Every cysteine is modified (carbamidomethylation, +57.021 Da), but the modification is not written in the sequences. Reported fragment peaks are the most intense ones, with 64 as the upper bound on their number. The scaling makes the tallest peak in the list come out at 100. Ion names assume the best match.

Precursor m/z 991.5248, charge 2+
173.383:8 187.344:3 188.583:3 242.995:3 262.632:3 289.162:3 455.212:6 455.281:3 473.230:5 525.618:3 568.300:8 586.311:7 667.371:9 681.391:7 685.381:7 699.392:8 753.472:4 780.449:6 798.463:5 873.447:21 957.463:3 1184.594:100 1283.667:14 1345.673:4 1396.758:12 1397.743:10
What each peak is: y2 289.162, b4-H2O 455.212, b4 473.230, b5-H2O 568.300, b5 586.311, b6-H2O 681.391, b6 699.392, b7-H2O 780.449, b7 798.463, y8 873.447, y11 1184.594, y12 1283.667, y13 1396.758
Suggested sequence: LEETILVPVDPSSVVDNR - 90%
Mods: none
Molecular formula: C86H144N22O31
Theoretical neutral mass: 1981.0368 Da
Precursor mass error: -0.9 ppm
Explained intensity: 76%
Backbone bonds with an ion: 6 of 17
Species: Ferrimicrobium acidiphilum
Precursor neutral mass: 1981.035 Da
Order not fixed by the main ion series: L1-T4, P8-D10, P11-D16, N17-R18

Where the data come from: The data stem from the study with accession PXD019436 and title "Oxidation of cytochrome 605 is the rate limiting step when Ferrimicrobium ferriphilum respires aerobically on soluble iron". Organism: Ferrimicrobium acidiphilum DSM 19497. The sample: strain: DSM 19497; material: cells. Proteins were cut into peptides with trypsin. MS2 spectra: HCD, acquired on Orbitrap Fusion.